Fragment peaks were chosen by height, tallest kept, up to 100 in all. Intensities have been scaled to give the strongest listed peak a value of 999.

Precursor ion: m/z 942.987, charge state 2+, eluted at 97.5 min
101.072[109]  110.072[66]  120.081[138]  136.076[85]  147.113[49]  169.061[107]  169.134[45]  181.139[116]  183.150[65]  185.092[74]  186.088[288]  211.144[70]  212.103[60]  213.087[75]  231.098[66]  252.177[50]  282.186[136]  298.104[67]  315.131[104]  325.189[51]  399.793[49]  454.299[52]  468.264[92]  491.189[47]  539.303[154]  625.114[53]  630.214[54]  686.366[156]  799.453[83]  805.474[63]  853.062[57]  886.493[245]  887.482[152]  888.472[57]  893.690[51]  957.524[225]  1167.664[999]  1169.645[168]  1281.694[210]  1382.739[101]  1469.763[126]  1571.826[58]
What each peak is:
181.14	y1 +R(+6)
282.19	y2 +T
468.26	y3 +W
539.30	y4 +A
686.37	y5 +F
799.45	y6 +I
886.49	y7 +S
957.52	y8 +A
1167.66	y10 +PI
1281.69	y11 +N
1382.74	y12 +T
1469.76	y13 +S
186.09	b2 +GQ
315.13	b3 +E
169.06	b2-NH3
298.10	b3-NH3
183.15	internal-PI-CO
211.14	internal-PI
212.10	internal-NP
213.09	internal-ET-H2O
231.10	internal-ET
101.07	Imm-Q
120.08	Imm-F
Possible peptides:
* GQETSTNPIASIFAWTR(+6) (0.90)
Modified residues: a heavy SILAC label on R17
Theoretical neutral mass: 1883.9473 Da
Explained intensity: 75%
Cleavages seen: 14 of 16
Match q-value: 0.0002
Protein: Isocitrate dehydrogenase [NADP] cytoplasmic (IDH1, O75874)
Protein's organism: Homo sapiens
Measured neutral mass: 1883.959 Da
Stretches of unproven order: G1-Q2, P8-I9

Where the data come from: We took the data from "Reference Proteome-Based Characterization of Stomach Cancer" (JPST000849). The sample was taken from Homo sapiens. The sample: strain: SNU-1; material: cells; health: stomach cancer; fraction: fraction 7. The protease here was trypsin. Fragment spectra were generated by HCD and measured on Q Exactive.